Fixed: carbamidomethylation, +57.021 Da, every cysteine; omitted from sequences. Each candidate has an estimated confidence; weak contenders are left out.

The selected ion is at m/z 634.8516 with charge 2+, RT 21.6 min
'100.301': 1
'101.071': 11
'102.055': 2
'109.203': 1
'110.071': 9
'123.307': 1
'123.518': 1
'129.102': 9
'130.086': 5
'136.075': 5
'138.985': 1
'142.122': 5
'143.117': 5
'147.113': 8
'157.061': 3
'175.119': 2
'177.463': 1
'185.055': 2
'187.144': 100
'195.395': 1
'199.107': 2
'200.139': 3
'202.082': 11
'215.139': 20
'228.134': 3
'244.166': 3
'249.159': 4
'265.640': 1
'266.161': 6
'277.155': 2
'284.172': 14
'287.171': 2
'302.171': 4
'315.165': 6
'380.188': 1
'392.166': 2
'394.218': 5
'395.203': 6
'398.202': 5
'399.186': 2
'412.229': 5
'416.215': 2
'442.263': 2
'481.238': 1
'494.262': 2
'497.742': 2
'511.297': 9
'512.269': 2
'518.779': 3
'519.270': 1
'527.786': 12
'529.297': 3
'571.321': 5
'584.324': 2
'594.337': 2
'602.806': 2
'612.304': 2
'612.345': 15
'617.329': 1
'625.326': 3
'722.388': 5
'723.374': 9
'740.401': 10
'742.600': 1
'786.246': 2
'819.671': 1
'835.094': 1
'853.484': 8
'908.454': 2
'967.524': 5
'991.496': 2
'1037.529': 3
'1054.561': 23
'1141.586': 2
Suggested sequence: TISNLQTVQHK
Chance of being right: 0.99
Intensity explained: 82%; From protein: Long-chain specific acyl-CoA dehydrogenase, mitochondrial (ACADL, A0A671WYB1); Taxon: Sparus aurata
Ion assignments:
101.071  imm. Q
110.071  imm. H
129.102  y(1)-H2O
130.086  y(1)-NH3
147.113  y(1)
187.144  a(2)
200.139  internal-NL-CO
202.082  internal-SN
215.139  b(2)
228.134  internal-NL
266.161  y(2)-H2O
284.172  y(2)
302.171  b(3)
315.165  internal-ISN
394.218  y(3)-H2O
395.203  y(3)-NH3
398.202  b(4)-H2O
399.186  b(4)-NH3
412.229  y(3)
416.215  b(4)
442.263  internal-LQTV
511.297  y(4)
512.269  b(5)-NH3
518.779  y(9)-H2O++
519.270  y(9)-NH3++
527.786  y(9)++
529.297  b(5)
584.324  y(10)++
594.337  y(5)-H2O
612.345  y(5)
722.388  y(6)-H2O
723.374  y(6)-NH3
740.401  y(6)
853.484  y(7)
967.524  y(8)
1037.529  y(9)-NH3
1054.561  y(9)

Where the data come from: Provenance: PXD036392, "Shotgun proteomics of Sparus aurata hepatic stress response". Organism of origin: Sparus aurata. Experimental condition: material: liver; trial: overcrowding; time: 54 days. The protease used was trypsin. Acquired on Q Exactive.